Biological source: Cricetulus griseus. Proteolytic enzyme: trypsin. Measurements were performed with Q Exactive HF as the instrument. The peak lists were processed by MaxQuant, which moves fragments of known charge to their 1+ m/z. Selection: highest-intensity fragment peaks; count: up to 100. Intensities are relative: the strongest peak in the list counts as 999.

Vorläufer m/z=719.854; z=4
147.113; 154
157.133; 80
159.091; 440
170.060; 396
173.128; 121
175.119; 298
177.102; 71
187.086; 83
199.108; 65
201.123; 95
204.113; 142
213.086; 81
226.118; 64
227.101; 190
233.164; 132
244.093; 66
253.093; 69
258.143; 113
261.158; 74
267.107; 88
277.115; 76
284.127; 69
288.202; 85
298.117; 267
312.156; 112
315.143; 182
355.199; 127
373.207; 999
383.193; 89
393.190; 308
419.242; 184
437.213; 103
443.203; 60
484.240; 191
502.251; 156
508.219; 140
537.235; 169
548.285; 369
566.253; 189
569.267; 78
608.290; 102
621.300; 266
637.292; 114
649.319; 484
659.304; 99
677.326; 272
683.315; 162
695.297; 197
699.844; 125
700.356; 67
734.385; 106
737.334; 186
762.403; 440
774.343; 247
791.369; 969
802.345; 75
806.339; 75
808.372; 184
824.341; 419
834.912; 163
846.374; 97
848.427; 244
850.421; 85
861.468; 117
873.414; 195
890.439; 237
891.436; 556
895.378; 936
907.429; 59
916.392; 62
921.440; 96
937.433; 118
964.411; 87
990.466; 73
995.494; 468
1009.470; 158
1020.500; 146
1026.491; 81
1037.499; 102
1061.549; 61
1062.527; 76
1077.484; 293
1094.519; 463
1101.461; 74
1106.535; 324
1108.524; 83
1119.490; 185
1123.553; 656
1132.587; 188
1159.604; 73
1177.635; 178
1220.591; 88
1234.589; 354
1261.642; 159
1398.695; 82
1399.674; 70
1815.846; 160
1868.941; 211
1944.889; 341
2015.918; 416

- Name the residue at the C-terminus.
  Lysine, i.e. K.

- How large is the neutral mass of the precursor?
  Mass (neutral) 2875.387 Da, computed as (m/z − 1.00728) × 4.

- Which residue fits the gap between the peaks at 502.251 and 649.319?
  The residue mass of phenylalanine (F) is 147.068, which matches the gap of 147.068.

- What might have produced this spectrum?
  ALDHEEEALSLGNVHEAEAVLFEPEK
Chance of being right: 0.99

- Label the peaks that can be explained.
  147.113 [y1]; 373.207 [y3]; 502.251 [y4]; 649.319 [y5]; 762.403 [y6]; 861.468 [y7]; 1061.549 [y9]; 1132.587 [y10]; 1398.695 [y12]; 699.844 [y12++]; 834.912 [y15++]; 1868.941 [y17]; 1220.591 [y22++]; 437.213 [b4]; 566.253 [b5]; 695.297 [b6]; 824.341 [b7]; 895.378 [b8]; 1815.846 [b17]; 1944.889 [b18]; 2015.918 [b19]; 258.143 [y2-H2O]; 355.199 [y3-H2O]; 484.240 [y4-H2O]; 1077.484 [b10-H2O]; 157.133 [a2]